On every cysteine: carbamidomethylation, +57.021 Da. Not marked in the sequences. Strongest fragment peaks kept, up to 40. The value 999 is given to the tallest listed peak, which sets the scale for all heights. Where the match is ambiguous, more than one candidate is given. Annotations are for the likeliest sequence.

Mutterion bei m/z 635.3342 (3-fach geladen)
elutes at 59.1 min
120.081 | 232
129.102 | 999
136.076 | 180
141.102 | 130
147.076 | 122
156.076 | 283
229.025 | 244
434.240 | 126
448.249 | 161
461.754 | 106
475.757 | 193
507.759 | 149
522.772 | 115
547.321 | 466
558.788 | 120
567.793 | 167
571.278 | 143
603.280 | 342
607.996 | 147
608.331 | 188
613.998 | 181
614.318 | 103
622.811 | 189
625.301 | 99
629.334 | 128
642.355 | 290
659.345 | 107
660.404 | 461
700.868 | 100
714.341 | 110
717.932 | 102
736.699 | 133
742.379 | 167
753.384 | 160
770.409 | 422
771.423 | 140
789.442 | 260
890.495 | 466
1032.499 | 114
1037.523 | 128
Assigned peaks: 434.240 b7++, 448.249 y4, 507.759 b8++, 547.321 y5, 558.788 y10-H2O++, 567.793 y10++, 613.998 precursor-CH4SO+++, 622.811 b10++, 629.334 precursor-H2O+++, 642.355 b5, 660.404 y6, 753.384 b6-NH3, 770.409 b6, 771.423 y7-H2O, 789.442 y7, 890.495 y8, 1037.523 y9
Leading candidate: KERLDQPM[Oxidation]TEIVSRVS
Confidence: 99%
Precursor mass error: -1.3 ppm
Bonds covered: 8 of 15
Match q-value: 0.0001
Protein: Ubiquitin-like modifier-activating enzyme 1 (UBA1, P22314)
Protein positions: 1008-1023
Taxon: Homo sapiens
Observed mass: 1902.981 Da
Residues the ladder does not order: K1-D5, S13-S16

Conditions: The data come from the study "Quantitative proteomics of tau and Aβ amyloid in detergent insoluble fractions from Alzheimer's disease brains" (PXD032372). The sample derives from Homo sapiens. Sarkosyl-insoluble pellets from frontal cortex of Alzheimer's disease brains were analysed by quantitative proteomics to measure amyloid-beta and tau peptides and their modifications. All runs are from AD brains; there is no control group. Digestion of the proteins employed Lys-N. Acquired on Orbitrap Eclipse with HCD.